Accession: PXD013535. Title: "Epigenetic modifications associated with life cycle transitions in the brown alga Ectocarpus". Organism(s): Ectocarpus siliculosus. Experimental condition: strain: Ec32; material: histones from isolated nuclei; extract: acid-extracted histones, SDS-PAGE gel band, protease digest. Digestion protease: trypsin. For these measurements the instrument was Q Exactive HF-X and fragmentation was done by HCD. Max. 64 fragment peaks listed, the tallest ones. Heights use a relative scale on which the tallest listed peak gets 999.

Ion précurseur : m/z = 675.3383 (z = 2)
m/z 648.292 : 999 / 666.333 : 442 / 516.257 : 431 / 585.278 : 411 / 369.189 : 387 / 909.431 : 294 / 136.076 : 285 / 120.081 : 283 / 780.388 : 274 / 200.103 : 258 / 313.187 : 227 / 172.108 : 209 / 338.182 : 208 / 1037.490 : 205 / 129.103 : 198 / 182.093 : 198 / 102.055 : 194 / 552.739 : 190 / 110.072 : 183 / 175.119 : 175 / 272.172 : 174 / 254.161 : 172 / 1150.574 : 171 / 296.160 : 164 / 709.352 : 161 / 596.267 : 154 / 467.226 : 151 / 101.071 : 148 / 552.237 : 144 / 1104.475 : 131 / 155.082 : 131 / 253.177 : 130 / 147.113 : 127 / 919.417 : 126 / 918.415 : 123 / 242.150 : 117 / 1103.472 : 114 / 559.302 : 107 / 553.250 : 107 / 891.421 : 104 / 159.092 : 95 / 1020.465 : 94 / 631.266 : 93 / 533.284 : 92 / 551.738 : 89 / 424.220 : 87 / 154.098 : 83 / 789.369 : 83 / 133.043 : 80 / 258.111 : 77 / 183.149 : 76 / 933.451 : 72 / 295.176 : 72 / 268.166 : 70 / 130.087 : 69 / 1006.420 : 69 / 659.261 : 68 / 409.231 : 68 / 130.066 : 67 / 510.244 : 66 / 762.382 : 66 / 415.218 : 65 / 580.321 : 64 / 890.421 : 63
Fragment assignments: 101.071: a1, 102.055: Imm-E, 136.076: Imm-Y, 172.108: a2, 175.119: y1, 182.093: b2-18, 200.103: b2, 295.176: b3-18, 296.160: b3-17, 313.187: b3, 338.182: y2, 424.220: b4-17, 467.226: y3, 510.244: y8-18^2+, 596.267: y4, 666.333: p-18^2+, 709.352: y5, 762.382: y6-18, 780.388: y6, 891.421: y7-18, 909.431: y7, 1020.465: y8-17, 1037.490: y8, 1150.574: y9
Call: QALQEALEEYR
Chance of being right: 99%
Alternatives: none in contention
Chemical formula: C58H92N16O21
Precursor error: -0.2 ppm
Share of listed intensity explained: 41%
Taxon: Ectocarpus siliculosus
Neutral mass: 1348.662 Da
Residues whose order the peaks leave open: Q1-A2